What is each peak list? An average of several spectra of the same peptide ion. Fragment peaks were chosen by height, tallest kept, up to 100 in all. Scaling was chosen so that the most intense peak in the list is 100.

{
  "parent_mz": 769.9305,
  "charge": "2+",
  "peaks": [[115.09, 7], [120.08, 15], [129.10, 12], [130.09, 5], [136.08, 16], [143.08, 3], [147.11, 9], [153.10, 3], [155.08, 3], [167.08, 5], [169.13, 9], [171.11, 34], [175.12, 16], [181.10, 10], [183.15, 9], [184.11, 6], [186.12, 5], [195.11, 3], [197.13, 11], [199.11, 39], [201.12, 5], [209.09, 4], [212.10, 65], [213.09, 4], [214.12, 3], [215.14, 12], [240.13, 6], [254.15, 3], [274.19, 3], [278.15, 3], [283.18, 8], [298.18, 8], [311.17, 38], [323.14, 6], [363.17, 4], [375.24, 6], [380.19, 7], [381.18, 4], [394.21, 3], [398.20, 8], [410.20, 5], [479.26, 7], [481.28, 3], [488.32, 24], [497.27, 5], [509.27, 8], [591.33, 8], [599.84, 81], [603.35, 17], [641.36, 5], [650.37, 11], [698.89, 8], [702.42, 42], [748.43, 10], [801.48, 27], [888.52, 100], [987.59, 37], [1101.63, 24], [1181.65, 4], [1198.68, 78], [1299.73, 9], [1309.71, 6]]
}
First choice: [+43.0058]-VPTPNVSVVDLTVR
Estimated probability: 99%
PTMs: carbamylation on the N-terminus
Monoisotopic mass: 1537.8464 Da
Cleavages seen: 13 of 13
Organism: Escherichia coli
Order not shown by the fragments: none
Fragment ions: 175.12 = y1, 274.19 = y2, 375.24 = y3, 488.32 = y4, 603.35 = y5, 702.42 = y6, 801.48 = y7, 888.52 = y8, 987.59 = y9, 1101.63 = y10, 1198.68 = y11, 599.84 = y11++, 1299.73 = y12, 650.37 = y12++, 698.89 = y13++, 143.08 = b1, 240.13 = b2, 1181.65 = y11-NH3, 591.33 = y11-NH3++, 641.36 = y12-H2O++, 115.09 = a1, 171.11 = PT-CO internal, 181.10 = PT-H2O internal, 184.11 = PN-CO internal, 186.12 = NV-CO internal, 197.13 = LT-H2O internal, 199.11 = PT internal, 201.12 = TV internal, 212.10 = PN internal, 214.12 = NV internal, 215.14 = LT internal, 311.17 = PNV internal, 398.20 = PNVS internal, 410.20 = PTPN internal, 497.27 = PNVSV internal, 509.27 = PTPNV internal

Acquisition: Material from Escherichia coli was analysed. How were the ions fragmented? By HCD.